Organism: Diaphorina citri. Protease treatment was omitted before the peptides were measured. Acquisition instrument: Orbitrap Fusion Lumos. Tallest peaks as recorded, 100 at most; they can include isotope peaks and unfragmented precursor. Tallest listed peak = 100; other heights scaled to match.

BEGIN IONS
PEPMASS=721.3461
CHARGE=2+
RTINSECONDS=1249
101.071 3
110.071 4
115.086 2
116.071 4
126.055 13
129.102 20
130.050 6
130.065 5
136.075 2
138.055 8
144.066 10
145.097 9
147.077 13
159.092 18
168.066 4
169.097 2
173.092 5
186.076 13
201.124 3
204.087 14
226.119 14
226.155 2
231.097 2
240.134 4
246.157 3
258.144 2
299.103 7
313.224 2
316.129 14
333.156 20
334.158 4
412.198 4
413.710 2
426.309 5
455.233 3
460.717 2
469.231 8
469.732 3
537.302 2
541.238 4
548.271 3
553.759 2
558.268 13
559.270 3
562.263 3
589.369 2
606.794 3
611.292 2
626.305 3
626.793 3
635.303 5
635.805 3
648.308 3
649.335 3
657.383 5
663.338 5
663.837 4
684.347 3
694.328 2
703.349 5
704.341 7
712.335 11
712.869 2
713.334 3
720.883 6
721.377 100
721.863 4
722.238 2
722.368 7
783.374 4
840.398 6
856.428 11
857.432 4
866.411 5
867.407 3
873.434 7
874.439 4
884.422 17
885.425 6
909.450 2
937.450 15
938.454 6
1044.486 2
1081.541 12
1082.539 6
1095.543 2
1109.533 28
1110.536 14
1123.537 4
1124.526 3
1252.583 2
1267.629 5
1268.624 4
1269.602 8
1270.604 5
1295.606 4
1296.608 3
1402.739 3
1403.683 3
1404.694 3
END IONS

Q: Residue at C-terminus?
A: Glutamine, i.e. Q.

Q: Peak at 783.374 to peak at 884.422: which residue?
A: The gap comes to 101.048. The residue that fits is threonine (T), residue mass 101.048.

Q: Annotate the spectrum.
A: 101.071 is Imm-Q | 130.050 is y1-NH3 | 145.097 is a2 | 147.077 is y1 | 159.092 is Imm-W | 173.092 is b2 | 316.129 is y2-NH3 | 333.156 is y2 | 334.158 is y2 isotope | 412.198 is internal-PQW | 541.238 is y4-NH3 | 558.268 is y4 | 559.270 is y4 isotope | 611.292 is internal-PQRDN | 626.793 is y10-NH3(2+) | 635.303 is y10(2+) | 635.805 is y10(2+) isotope | 648.308 is b11(2+) | 712.335 is prec-H2O(2+) | 783.374 is b7 | 856.428 is a8 | 857.432 is a8 isotope | 866.411 is b8-H2O | 867.407 is b8-H2O isotope | 884.422 is b8 | 885.425 is b8 isotope | 1044.486 is y8 | 1081.541 is a10 | 1082.539 is a10 isotope | 1109.533 is b10 | 1110.536 is b10 isotope | 1269.602 is y10 | 1270.604 is y10 isotope | 1295.606 is b11 | 1296.608 is b11 isotope

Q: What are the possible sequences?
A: TAPQRDNTPQWQ 99%